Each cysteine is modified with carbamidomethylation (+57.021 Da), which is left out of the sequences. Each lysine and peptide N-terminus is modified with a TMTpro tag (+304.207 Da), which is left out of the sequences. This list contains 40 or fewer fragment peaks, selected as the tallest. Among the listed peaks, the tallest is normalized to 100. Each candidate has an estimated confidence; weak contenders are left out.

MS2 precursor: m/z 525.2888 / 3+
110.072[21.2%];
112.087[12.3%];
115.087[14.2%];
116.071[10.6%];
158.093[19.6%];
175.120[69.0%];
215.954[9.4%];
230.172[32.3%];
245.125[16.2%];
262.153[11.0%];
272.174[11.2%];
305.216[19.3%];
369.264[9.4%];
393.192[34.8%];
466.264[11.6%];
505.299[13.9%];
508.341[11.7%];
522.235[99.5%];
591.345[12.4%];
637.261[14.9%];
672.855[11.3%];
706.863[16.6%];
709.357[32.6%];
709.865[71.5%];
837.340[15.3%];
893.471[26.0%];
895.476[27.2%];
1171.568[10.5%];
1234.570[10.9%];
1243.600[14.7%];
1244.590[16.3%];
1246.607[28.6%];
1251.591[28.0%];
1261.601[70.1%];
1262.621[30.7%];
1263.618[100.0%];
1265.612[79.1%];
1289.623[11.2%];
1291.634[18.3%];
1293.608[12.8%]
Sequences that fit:
1. KAEDEMSR 99%
Formula: C53[13C]14H114N14[15N]4O22S | Calculated mass: 1572.8427 Da | Intensity explained: 31% | Backbone bonds with an ion: 6 of 7 | Measured neutral mass: 1572.845 Da
Annotated peaks:
immonium R-NH3	112.09
y1-NH3	158.09
y1	175.12
y2-NH3	245.13
y2	262.15
tag ion	305.22
b1²⁺	369.26
y3	393.19
y4	522.24
b5²⁺	591.35
y5	637.26
y7	837.34

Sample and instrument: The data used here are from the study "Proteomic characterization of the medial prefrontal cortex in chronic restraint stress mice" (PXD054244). Sample: Mus musculus. The sample: material: medial prefrontal cortex. The digestion used trypsin. Note that the instrument was Orbitrap Fusion Lumos.